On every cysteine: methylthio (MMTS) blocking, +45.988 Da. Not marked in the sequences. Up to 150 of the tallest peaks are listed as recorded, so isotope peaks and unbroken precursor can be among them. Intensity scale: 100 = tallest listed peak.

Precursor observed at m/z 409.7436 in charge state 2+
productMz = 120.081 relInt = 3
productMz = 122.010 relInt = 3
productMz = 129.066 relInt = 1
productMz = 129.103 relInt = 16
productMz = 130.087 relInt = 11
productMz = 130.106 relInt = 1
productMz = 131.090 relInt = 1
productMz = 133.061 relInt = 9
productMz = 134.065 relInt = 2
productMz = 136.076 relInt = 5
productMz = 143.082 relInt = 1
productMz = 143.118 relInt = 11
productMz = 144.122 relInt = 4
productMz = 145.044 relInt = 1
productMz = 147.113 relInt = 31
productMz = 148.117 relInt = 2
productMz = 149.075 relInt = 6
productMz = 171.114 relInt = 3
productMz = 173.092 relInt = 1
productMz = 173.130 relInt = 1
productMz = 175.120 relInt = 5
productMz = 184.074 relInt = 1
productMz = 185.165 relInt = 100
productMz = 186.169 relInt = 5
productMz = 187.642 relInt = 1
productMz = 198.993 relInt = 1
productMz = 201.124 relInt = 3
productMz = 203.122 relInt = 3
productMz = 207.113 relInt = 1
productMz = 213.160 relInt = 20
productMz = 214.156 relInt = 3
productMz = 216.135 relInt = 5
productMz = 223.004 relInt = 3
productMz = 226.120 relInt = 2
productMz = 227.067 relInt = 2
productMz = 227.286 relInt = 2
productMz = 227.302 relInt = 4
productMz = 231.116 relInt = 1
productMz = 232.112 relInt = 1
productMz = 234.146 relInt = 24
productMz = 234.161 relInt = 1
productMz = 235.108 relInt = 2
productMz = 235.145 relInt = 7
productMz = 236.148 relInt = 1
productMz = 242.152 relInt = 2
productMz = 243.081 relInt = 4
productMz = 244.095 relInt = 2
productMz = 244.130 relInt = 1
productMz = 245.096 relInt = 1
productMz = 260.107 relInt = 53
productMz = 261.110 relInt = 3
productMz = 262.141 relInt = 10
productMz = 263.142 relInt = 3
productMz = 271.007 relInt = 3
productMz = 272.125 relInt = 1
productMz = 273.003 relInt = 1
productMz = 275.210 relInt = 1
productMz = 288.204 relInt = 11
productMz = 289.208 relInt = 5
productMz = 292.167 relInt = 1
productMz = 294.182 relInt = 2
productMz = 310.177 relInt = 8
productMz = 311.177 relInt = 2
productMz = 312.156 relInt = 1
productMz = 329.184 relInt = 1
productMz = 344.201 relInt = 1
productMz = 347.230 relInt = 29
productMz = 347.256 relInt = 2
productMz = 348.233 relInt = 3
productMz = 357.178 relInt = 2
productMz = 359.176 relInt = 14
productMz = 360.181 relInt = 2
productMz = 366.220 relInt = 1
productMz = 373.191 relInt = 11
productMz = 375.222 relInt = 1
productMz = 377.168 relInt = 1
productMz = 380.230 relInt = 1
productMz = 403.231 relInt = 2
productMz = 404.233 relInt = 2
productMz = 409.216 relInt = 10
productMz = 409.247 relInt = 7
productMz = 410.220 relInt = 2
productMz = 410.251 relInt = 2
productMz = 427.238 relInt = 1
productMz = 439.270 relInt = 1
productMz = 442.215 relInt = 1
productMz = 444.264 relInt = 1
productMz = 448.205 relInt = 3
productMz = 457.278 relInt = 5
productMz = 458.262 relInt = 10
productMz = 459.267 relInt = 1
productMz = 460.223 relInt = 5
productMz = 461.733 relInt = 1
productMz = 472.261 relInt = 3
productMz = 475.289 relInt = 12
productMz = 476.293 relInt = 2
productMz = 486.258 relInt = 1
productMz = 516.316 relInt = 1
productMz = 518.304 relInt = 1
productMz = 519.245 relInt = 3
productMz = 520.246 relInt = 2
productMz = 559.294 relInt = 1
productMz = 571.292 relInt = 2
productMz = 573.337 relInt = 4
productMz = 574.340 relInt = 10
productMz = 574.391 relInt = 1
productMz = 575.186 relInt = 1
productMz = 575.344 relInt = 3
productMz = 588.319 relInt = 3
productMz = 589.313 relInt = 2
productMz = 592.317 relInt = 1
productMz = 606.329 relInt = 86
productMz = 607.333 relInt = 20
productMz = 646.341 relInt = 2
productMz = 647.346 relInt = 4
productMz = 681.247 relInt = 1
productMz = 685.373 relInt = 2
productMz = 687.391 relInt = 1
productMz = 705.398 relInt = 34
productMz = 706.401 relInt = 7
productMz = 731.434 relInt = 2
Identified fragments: [(147.113, "y1 +K"), (234.146, "y2 +S"), (347.230, "y3 +I"), (475.289, "y4 +Q"), (606.329, "y5 +M"), (705.398, "y6 +V"), (213.160, "b2 +LV"), (344.201, "b3 +M"), (472.261, "b4 +Q"), (129.103, "y1-H2O"), (130.087, "y1-NH3"), (216.135, "y2-H2O"), (457.278, "y4-H2O"), (458.262, "y4-NH3"), (588.319, "y5-H2O"), (687.391, "y6-H2O"), (185.165, "a2"), (444.264, "a4"), (173.130, "internal IS-CO"), (201.124, "internal IS"), (203.122, "internal VM-CO"), (214.156, "internal QI-CO"), (231.116, "internal VM"), (232.112, "internal MQ-CO"), (242.152, "internal QI"), (260.107, "internal MQ"), (329.184, "internal QIS"), (359.176, "internal VMQ"), (373.191, "internal MQI"), (460.223, "internal MQIS"), (130.106, "y1-H2O iso1"), (131.090, "y1-NH3 iso1"), (148.117, "y1 iso1"), (186.169, "a2 iso1"), (261.110, "internal MQ iso1"), (348.233, "y3 iso1"), (360.181, "internal VMQ iso1"), (459.267, "y4-NH3 iso1"), (476.293, "y4 iso1"), (607.333, "y5 iso1"), (706.401, "y6 iso1")]
Rank 1: LVMQISK (almost certain, 99%)
Mods: none
Monoisotopic mass: 817.4732 Da
Precursor mass error: -0.6 ppm
Share of listed intensity explained: 70%
Bonds covered: 6 of 6
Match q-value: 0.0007
Residues the ladder does not order: none

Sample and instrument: In terms of species, the sample is from Arabidopsis thaliana. Sample conditions: strain: Col-0; material: seedlings, 7-day-old; extract: streptavidin pull-down of biotinylated proteins, on-bead trypsin digest. Cleaved with trypsin. Fragmentation was carried out by HCD, with Orbitrap Exploris 480 as the instrument.